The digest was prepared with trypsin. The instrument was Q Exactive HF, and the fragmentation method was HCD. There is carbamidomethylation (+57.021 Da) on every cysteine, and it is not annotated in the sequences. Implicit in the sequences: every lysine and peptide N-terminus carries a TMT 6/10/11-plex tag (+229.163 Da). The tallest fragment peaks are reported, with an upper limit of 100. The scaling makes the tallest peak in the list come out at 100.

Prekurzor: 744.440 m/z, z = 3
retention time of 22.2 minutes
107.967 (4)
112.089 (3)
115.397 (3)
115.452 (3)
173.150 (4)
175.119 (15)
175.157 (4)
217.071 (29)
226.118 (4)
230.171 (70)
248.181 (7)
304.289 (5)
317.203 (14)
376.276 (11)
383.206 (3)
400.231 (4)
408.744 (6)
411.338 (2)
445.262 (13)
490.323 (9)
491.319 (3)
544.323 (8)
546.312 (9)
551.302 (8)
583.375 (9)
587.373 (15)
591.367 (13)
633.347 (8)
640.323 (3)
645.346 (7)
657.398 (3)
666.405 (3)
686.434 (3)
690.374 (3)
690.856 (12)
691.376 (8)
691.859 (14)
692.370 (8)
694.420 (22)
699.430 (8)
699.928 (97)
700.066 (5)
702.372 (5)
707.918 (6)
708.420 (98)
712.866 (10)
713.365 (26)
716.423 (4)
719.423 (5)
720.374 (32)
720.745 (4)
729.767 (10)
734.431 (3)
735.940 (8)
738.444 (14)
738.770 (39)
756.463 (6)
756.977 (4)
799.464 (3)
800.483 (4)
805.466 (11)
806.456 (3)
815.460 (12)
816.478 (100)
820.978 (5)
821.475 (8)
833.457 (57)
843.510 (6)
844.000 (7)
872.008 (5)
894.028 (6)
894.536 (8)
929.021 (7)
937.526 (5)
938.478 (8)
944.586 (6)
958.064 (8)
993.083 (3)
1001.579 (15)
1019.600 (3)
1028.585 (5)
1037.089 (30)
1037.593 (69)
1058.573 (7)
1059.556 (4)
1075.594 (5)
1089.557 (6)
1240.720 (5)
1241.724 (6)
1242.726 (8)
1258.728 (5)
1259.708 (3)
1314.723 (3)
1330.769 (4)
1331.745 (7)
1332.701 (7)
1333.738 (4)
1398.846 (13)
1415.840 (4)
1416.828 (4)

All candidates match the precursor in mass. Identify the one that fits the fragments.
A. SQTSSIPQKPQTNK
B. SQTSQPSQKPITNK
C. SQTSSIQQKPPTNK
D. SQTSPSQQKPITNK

A

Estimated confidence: 99%
Fragment matches: 816.478: y5 | 708.420: b9^2 | 699.928: y8^2 | 230.171: cleaved tag | 833.457: b6 | 738.770: parent-NH3^3 | 720.374: b5 | 587.373: y6^2 | 317.203: b1 | 738.444: parent-H2O^3 | 1398.846: y8 | 445.262: b2 | 591.367: y3 | 815.460: b6-H2O | 376.276: y1 | 805.466: a6 | 583.375: internal PQK | 490.323: y2 | 546.312: b3 | 821.475: b11^2 13C | 894.536: y12^2 13C | 958.064: y13^2 | 633.347: b4 | 1058.573: b8 | 843.510: y11^2 | 894.028: y12^2 | 408.744: y5^2 | 756.463: y9^2 | 820.978: b11^2 | 719.423: y4 | 702.372: b5-H2O | 226.118: internal PQ | 400.231: y5-NH3^2 | 1415.840: b9 | 799.464: y5-NH3